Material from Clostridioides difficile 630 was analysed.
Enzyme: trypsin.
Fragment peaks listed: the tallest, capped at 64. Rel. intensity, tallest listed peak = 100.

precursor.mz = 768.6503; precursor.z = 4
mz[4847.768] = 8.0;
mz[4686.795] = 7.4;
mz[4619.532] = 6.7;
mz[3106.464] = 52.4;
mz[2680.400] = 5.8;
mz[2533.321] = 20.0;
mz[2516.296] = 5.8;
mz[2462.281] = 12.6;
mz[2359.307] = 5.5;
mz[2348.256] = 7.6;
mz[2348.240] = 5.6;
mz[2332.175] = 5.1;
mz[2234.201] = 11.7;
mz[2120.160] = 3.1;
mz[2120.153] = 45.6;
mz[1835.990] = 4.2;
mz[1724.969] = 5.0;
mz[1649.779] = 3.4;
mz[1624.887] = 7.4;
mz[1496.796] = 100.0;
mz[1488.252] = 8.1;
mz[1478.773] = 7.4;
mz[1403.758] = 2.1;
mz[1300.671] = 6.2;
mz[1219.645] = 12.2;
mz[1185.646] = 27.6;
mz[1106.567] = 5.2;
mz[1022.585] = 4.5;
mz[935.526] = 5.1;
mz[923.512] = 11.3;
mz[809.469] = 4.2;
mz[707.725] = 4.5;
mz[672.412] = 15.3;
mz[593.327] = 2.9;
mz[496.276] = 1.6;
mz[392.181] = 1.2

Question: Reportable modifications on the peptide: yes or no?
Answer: No, there is none to report.

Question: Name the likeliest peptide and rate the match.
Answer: {"LYDFANNNPAVEVKPVDYVNHPAIIMK": "99%"}

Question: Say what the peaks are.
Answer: 392.181 -> b3, 496.276 -> PAVEV internal, 593.327 -> y10²⁺, 672.412 -> y6, 809.469 -> y7, 923.512 -> y8, 1022.585 -> y9, 1185.646 -> y10, 1300.671 -> y11, 1478.773 -> y13-H2O, 1496.796 -> y13, 1624.887 -> y14, 2120.160 -> y19, 2234.201 -> y20, 2348.240 -> y21, 2462.281 -> y22, 2516.296 -> y23-NH3, 2533.321 -> y23, 2680.400 -> y24